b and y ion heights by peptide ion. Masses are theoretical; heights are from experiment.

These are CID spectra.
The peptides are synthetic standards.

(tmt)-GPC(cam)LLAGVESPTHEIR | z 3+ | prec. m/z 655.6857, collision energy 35
  (277.656 : 200) y_4^2+
  (287.192 : 200) b_1
  (288.203 : 1700) y_2
  (328.180 : 300) y_5^2+
  (376.706 : 2200) y_6^2+
  (384.244 : 100) b_2
  (417.246 : 700) y_3
  (420.222 : 2400) y_7^2+
  (484.743 : 1000) y_8^2+
  (534.278 : 1000) y_9^2+
  (544.275 : 2700) b_3
  (554.305 : 1400) y_4
  (562.788 : 2900) y_10^2+
  (598.307 : 2000) y_11^2+
  (657.359 : 1100) b_4
  (711.391 : 400) y_13^2+
  (752.405 : 5698) y_6
  (770.443 : 3101) b_5
  (774.906 : 500) b_13^2+
  (791.406 : 400) y_14^2+
  (839.437 : 10000) y_7
  (841.480 : 3799) b_6
  (895.969 : 2400) b_15^2+
  (898.502 : 5400) b_7
  (968.480 : 5298) y_8
  (997.570 : 1100) b_8
  (1067.548 : 600) y_9
  (1124.569 : 1801) y_10
  (1126.613 : 1600) b_9
  (1195.607 : 1000) y_11
  (1213.645 : 400) b_10

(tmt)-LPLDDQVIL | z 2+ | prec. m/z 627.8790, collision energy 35
  (245.186 : 2381) y_2
  (343.254 : 953) b_1
  (553.391 : 953) b_3
  (911.504 : 1429) b_6
  (912.504 : 1429) y_8
  (1010.572 : 10000) b_7

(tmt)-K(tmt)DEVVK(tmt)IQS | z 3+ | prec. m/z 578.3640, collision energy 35
  (294.218 : 517) b_1^2+
  (351.731 : 10000) b_2^2+
  (402.263 : 690) y_5^2+
  (416.252 : 3792) b_3^2+
  (451.797 : 862) y_6^2+
  (465.787 : 2241) b_4^2+
  (515.321 : 1207) b_5^2+
  (516.319 : 690) y_7^2+
  (693.950 : 2241) b_6^2+
  (702.455 : 345) b_2
  (704.450 : 1207) y_4
  (750.492 : 1552) b_7^2+
  (803.519 : 1552) y_5
  (902.587 : 862) y_6
  (930.566 : 172) b_4
  (1029.635 : 172) b_5
  (1031.630 : 2241) y_7
  (1146.657 : 172) y_8

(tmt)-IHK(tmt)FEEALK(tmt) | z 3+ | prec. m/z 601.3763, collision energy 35
  (343.254 : 2200) b_1
  (376.276 : 2400) y_1
  (419.289 : 3000) b_3^2+
  (480.313 : 1200) b_2
  (489.360 : 1600) y_2
  (492.823 : 2200) b_4^2+
  (557.345 : 6299) b_5^2+
  (560.397 : 3101) y_3
  (621.866 : 4900) b_6^2+
  (657.385 : 3401) b_7^2+
  (661.908 : 2500) y_7^2+
  (689.440 : 2900) y_4
  (713.927 : 2100) b_8^2+
  (730.437 : 10000) y_8^2+
  (818.482 : 1000) y_5
  (837.571 : 100) b_3
  (965.551 : 1400) y_6

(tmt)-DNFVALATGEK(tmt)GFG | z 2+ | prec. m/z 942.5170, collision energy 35
  (345.197 : 1666) b_1
  (459.240 : 1190) b_2
  (498.272 : 238) y_8^2+
  (590.332 : 357) y_10^2+
  (606.308 : 2976) b_3
  (637.387 : 3096) y_4
  (639.866 : 1190) y_11^2+
  (705.377 : 4644) b_4
  (713.401 : 952) y_12^2+
  (766.430 : 1428) y_5
  (770.422 : 1310) y_13^2+
  (776.414 : 5356) b_5
  (802.956 : 2142) b_11^2+
  (823.451 : 4880) y_6
  (831.467 : 2739) b_12^2+
  (889.498 : 5479) b_6
  (905.001 : 10000) b_13^2+
  (924.499 : 9521) y_7
  (960.535 : 1904) b_7
  (995.536 : 4524) y_8
  (1061.583 : 595) b_8
  (1108.620 : 2620) y_9
  (1118.604 : 238) b_9
  (1179.657 : 3928) y_10
  (1247.647 : 1548) b_10
  (1278.725 : 1786) y_11
  (1425.794 : 952) y_12
  (1539.837 : 1071) y_13

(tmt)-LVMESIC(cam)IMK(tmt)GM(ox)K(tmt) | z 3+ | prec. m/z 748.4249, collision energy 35
  (702.406 : 5000) b_4
  (832.471 : 10000) b_10^2+
  (901.476 : 10000) y_11^2+
  (951.010 : 10000) y_12^2+